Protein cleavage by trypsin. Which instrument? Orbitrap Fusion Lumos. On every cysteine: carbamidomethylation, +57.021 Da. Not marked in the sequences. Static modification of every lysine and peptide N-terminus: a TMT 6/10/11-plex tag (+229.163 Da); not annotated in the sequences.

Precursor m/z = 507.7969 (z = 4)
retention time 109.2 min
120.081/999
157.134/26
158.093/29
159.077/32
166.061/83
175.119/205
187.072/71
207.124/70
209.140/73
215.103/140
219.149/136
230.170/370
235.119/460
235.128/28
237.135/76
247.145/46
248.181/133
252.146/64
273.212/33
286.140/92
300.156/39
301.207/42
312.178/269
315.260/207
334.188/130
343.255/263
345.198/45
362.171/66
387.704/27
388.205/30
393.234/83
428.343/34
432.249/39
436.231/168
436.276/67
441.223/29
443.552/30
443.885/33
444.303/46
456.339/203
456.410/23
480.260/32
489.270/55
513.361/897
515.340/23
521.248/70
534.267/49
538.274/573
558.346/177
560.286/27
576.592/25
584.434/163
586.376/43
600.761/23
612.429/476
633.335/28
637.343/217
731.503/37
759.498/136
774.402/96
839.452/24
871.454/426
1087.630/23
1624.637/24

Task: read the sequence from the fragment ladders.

The precursor at m/z 507.7969, charge 4+, has a neutral mass of 2027.158 Da.

From the C-terminus, the y series, with water plus one proton (19.018) as its origin:
y1 175.119: +156.101 = R
y2 312.178: +137.059 = H
y3 441.223: +129.045 = E
y4 538.274: +97.051 = P
y5 637.343: +99.069 = V
y6 774.402: +137.059 = H
y7 871.454: +97.052 = P
From the last y ion to the intact peptide (MH+): 1156.71 = a stretch that the mass alone does not identify

The b ions, taken from the N-terminus, build up from a proton (1.007):
b1 343.255: +342.248 = L/I with the terminal +229.16
b2 456.339: +113.084 = L/I
b3 513.361: +57.022 = G
b4 612.429: +99.068 = V
b5 759.498: +147.069 = F

The complement of y 871.454 lies 398.22 from b 759.498: a stretch that the mass alone does not identify

So far the sequence reads LLGVF[398.22 Da]PHVPEHR, with masses in place of the unread parts. L stands for leucine or isoleucine, which have the same mass.

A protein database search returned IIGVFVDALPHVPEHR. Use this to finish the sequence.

398.22 Da is VDAL, whose residues add up to 398.217.
Total: 2027.152 Da calculated, 2027.158 Da from the precursor.

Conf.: confident, 99%
Assigned peaks: 120.081 is imm F, 158.093 is y1-NH3, 159.077 is internal DA-CO, 175.119 is y1, 187.072 is internal DA, 207.124 is internal PH-CO, 209.140 is internal HV-CO, 215.103 is internal VD, 219.149 is internal VF-CO, 230.170 is whole tag, 235.119 is internal PH, 237.135 is internal HV, 247.145 is internal VF, 286.140 is internal VDA, 300.156 is internal DAL, 312.178 is y2, 315.260 is a1, 334.188 is internal PHV, 343.255 is b1, 362.171 is internal FVD, 387.704 is y6 2+, 428.343 is a2, 436.231 is y7 2+, 441.223 is y3, 456.339 is b2, 513.361 is b3, 521.248 is y4-NH3, 538.274 is y4, 560.286 is internal PHVPE, 584.434 is a4, 612.429 is b4, 637.343 is y5, 731.503 is a5, 759.498 is b5, 774.402 is y6, 871.454 is y7